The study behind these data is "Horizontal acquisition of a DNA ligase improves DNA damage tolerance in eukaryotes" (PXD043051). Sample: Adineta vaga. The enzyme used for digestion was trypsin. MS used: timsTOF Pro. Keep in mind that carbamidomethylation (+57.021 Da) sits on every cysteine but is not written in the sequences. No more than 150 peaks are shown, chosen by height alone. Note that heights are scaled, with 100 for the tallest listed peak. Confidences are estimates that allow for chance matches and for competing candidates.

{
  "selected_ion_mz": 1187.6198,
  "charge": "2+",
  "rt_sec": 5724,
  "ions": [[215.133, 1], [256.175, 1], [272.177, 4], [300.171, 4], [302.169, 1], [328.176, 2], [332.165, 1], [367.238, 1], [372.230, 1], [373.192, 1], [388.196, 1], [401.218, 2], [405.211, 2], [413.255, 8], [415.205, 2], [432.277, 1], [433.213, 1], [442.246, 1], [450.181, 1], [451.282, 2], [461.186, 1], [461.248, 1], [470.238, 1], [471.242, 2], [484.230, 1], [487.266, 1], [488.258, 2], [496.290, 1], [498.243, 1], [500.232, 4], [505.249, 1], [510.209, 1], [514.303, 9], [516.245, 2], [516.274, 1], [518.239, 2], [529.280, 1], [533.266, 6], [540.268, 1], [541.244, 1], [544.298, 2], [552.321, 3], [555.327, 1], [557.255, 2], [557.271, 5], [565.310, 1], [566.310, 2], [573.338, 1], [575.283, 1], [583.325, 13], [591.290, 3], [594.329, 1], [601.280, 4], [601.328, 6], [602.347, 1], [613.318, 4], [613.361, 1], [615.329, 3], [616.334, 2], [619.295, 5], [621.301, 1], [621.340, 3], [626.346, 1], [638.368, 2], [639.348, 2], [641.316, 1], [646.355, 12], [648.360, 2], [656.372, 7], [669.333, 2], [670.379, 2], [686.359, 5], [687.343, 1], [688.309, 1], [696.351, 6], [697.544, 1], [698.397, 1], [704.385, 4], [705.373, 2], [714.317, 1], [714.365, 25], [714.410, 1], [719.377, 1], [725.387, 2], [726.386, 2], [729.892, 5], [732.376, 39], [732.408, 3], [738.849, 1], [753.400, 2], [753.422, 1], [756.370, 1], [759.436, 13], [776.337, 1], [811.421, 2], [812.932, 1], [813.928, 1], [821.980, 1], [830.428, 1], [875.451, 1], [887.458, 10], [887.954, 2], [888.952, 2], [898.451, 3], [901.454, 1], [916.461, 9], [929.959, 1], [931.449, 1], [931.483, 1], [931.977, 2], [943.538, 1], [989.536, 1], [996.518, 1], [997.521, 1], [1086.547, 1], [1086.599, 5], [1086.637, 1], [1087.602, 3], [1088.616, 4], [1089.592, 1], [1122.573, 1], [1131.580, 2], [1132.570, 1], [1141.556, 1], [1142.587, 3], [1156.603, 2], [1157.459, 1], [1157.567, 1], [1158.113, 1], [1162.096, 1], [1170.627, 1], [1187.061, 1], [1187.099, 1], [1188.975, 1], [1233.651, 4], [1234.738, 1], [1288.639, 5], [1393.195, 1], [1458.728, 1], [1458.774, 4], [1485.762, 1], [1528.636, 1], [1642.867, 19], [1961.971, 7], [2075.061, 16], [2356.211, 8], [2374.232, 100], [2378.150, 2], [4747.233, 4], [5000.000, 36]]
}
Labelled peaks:
272.18,a2
300.17,b2
302.17,int. LTS
401.22,int. WLT
405.21,y4
413.26,b3
433.21,int. LTSM
470.24,int. PQFP
496.29,b4-H2O
514.30,b4
516.25,y5-NH3
533.27,y5
557.27,int. PSPQF
573.34,a5
583.33,b5-H2O
601.33,b5
646.36,y6
704.39,a6
714.37,b6-H2O
729.89,y13^2
732.38,b6
759.44,y7
811.42,b7-H2O
812.93,y15-H2O^2
887.46,y16^2
887.95,y16^2 iso1
898.45,b8-H2O
916.46,b8
989.54,y9
1086.60,y10
1087.60,y10 iso1
1122.57,y20-NH3^2
1141.56,b10
1233.65,y11
1288.64,b11
1458.77,y13
1642.87,y15
1961.97,y18
2075.06,y19
2374.23,prec
Proposed sequence: LWLTSMPSPQFPVMILQNGSK (99%)
Modified residues: none | Formula: C109H172N26O29S2 | Theoretical neutral mass: 2373.2225 Da | Precursor error: +1.1 ppm | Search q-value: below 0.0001 | Neutral mass: 2373.225 Da | Stretches of unproven order: L1-W2, P7-S8, P9-Q10, V13-M14, N18-K21